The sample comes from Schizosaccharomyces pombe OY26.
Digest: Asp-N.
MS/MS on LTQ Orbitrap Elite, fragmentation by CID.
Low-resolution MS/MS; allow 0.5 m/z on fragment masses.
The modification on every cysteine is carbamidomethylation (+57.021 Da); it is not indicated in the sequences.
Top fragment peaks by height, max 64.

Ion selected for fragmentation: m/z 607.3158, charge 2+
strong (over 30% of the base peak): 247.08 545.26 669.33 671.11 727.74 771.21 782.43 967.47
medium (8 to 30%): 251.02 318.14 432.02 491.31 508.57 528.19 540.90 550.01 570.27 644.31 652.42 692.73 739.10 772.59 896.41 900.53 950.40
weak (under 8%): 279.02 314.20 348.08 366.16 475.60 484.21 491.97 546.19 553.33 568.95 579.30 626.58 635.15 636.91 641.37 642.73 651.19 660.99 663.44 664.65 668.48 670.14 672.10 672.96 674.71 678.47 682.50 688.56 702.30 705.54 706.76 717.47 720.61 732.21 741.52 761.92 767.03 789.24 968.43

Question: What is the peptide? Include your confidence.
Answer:
#1 DVVQQVLNAPM (99%)

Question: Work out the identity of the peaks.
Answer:
ion	m/z
y_2	247.08
b_3	314.20
y_3	318.14
y_4	432.02
y_5-NH3	528.19
y_5	545.26
y_5 13C	546.19
b_5-NH3	553.33
b_5	570.27
a_6	641.37
y_6	644.31
b_6	669.33
b_6 13C	670.14
b_7	782.43
b_8	896.41
y_8	900.53
b_9-NH3	950.40
b_9	967.47
b_9 13C	968.43